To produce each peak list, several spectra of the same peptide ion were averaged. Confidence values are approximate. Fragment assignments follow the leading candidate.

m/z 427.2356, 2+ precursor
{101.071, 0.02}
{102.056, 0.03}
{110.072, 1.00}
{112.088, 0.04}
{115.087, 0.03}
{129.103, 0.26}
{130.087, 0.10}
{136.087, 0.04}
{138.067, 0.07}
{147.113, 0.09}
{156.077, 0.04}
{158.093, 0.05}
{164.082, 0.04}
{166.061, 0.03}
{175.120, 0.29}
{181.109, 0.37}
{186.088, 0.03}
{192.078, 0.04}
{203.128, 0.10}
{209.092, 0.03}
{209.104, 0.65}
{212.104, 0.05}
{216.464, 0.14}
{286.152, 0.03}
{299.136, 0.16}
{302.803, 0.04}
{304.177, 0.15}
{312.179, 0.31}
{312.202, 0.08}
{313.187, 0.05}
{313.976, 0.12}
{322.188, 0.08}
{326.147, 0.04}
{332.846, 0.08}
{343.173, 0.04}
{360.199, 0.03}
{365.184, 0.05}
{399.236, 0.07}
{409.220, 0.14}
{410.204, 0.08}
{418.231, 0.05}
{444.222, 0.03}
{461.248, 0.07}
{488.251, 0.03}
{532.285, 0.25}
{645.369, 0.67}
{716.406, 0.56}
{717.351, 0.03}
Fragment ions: 175.120: y(1)+ +R, 360.199: y(3)+ +GQ, 461.248: y(4)+ +T, 532.285: y(5)+ +A, 645.369: y(6)+ +I, 716.406: y(7)+ +A, 209.104: b(2)+ +HA, 322.188: b(3)+ +I, 158.093: y(1)-NH3+, 286.152: y(2)-NH3+, 343.173: y(3)-NH3+, 444.222: y(4)-NH3+, 304.177: b(3)-H2O+, 181.109: a(2)+, 418.231: precursor-H2O++, 186.088: int GQ, 101.071: Imm-Q, 110.072: Imm-H, 112.088: Imm-R-NH3
Plausible peptides:
1) HAIATGQR: almost certain, 99%
Formula: C35H60N14O11 | Theoretical neutral mass: 852.4566 Da | Matched intensity: 65% | Bonds covered: 6 of 7 | Protein match: Inorganic triphosphatase (ygiF, P30871) | Residues: 403-410 | Residues whose order the peaks leave open: G6-Q7

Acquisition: The sample originates from Escherichia coli. Fragmentation used: HCD.